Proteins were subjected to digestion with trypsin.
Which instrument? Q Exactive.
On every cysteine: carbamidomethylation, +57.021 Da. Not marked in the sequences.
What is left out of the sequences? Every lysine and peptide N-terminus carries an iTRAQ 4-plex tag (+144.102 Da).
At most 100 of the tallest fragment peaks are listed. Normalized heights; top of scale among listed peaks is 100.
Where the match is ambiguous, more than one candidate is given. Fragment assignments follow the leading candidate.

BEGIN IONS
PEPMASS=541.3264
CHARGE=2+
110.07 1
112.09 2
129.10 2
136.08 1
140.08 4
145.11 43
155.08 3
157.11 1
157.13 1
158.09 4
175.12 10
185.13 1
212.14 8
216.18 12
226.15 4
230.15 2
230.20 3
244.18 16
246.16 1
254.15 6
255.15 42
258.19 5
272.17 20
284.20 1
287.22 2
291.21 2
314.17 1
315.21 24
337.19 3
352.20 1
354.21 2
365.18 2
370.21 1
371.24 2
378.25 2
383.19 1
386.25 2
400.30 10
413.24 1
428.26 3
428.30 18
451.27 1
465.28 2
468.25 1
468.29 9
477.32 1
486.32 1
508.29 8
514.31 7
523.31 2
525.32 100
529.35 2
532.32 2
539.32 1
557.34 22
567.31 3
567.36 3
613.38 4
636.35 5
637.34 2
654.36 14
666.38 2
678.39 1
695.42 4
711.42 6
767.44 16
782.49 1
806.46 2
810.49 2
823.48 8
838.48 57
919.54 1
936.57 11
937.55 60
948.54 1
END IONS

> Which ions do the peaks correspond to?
{"175.12": "y1", "272.17": "y2", "371.24": "y3", "428.26": "y4", "525.32": "y5", "654.36": "y6", "767.44": "y7", "838.48": "y8", "244.18": "b1", "315.21": "b2", "428.30": "b3", "557.34": "b4", "711.42": "b6", "810.49": "b7", "157.11": "y1-18", "158.09": "y1-17", "255.15": "y2-17", "354.21": "y3-17", "508.29": "y5-17", "636.35": "y6-18", "216.18": "a1", "287.22": "a2", "400.30": "a3", "529.35": "a4", "782.49": "a7", "532.32": "precursor-18(2+)", "155.08": "int(PG)", "157.13": "int(AI-28)", "185.13": "int(AI)", "254.15": "int(PGV)", "314.17": "int(AIE)", "383.19": "int(EPGV)", "112.09": "imm. R-17", "145.11": "tag ion"}

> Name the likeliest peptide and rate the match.
* VAIEPGVPR (99%)